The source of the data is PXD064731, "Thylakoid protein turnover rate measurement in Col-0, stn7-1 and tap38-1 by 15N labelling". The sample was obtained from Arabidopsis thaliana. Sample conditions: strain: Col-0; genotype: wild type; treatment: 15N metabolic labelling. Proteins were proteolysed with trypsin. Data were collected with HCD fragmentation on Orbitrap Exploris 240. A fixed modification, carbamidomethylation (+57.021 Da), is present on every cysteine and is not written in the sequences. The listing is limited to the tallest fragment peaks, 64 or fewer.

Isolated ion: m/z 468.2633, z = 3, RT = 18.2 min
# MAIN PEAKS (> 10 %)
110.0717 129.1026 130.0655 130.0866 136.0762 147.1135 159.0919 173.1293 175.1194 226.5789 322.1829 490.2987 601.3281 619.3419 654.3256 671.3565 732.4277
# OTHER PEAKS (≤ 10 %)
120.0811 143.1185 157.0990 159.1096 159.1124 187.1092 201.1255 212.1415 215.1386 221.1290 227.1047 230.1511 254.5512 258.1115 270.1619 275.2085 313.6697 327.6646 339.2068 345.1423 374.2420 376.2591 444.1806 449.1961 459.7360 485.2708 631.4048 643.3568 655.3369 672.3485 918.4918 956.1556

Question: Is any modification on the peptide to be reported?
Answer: No, nothing to report.

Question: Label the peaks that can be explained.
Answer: y1-H2O = 129.1026; y1-NH3 = 130.0866; y1 = 147.1135; immonium W = 159.0919; y2 = 275.2085; b5-NH3++ = 327.6646; b3-H2O = 339.2068; internal ENT = 345.1423; y3 = 376.2591; b4 = 485.2708; y4 = 490.2987; y5-H2O = 601.3281; y5 = 619.3419; a5 = 643.3568; b5-NH3 = 654.3256; b5 = 671.3565; y6 = 732.4277

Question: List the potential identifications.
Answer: KVEQWIENTKK, 0.99

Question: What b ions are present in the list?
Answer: b4 and b5.